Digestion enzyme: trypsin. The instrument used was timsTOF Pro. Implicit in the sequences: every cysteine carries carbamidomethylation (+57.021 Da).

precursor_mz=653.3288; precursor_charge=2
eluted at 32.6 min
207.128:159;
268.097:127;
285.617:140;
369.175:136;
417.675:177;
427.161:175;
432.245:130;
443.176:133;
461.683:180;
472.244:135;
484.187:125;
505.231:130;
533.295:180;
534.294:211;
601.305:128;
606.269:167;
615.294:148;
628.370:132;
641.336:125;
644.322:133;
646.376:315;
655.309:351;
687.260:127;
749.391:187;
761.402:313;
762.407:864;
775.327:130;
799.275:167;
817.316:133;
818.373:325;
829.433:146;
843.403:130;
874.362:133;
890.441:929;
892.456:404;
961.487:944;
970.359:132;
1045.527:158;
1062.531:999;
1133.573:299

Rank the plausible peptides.
ATATAEDITGEVK
Assignment confidence: confident

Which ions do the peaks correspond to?
| m/z | ion |
|---|---|
| 432.245 | y4 |
| 533.295 | y5 +T |
| 646.376 | y6 +I |
| 761.402 | y7 +D |
| 890.441 | y8 +E |
| 961.487 | y9 +A |
| 1062.531 | y10 +T |
| 1133.573 | y11 +A |
| 628.370 | y6-H2O |
| 472.244 | y9-H2O(2+) |
| 644.322 | p-H2O(2+) |

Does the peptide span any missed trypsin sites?
No site was missed.

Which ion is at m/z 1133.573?
At m/z 1133.573 the ion is y11, which denotes the last 11 residues (ATAEDITGEVK), charge 1+.

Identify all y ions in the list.
y4, y5, y6, y7, y8, y9, y10 and y11.